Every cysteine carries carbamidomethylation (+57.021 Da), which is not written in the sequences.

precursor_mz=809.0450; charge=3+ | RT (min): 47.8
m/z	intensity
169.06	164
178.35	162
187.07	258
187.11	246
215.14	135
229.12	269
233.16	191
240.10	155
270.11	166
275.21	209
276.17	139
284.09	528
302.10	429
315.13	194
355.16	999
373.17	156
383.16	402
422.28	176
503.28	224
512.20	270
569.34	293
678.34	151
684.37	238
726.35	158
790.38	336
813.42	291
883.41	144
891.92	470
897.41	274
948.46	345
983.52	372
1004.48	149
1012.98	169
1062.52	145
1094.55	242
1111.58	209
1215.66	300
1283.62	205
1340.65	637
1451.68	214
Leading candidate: EGDVELGEQQGGDQGLEDFFKK (firm)
Modifications: none
Formula: C104H157N27O40
Calculated mass: 2424.1081 Da
Intensity explained: 69%
Cleavages seen: 14 of 21
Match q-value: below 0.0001
Neutral mass: 2424.113 Da
Order not fixed by the main ion series: E1-G2, G7-Q10, G12-D13, G15-L16
Peaks accounted for: 275.21 is y2+ +KK; 422.28 is y3+ +F; 569.34 is y4+ +F; 684.37 is y5+ +D; 813.42 is y6+ +E; 983.52 is y8+ +GL; 1111.58 is y9+ +Q; 1283.62 is y11+ +GD; 1340.65 is y12+ +G; 891.92 is y16++; 948.46 is y17++ +L; 1012.98 is y18++ +E; 1062.52 is y19++ +V; 187.07 is b2+ +EG; 302.10 is b3+ +D; 1094.55 is y9-NH3+; 1451.68 is y13-NH3+; 726.35 is y13-NH3++; 790.38 is y14-NH3++; 883.41 is y16-NH3++; 169.06 is b2-H2O+; 284.09 is b3-H2O+; 383.16 is b4-H2O+; 512.20 is b5-H2O+; 229.12 is int. VE; 276.17 is int. FK; 315.13 is int. GEQ

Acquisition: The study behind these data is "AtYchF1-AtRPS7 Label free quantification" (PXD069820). The sample was prepared from Arabidopsis thaliana. Experimental condition: material: whole seedlings; time: 11 days old. The digest was prepared with trypsin. The peptide ions were fragmented by HCD; the mass spectrometer was Orbitrap Fusion Lumos.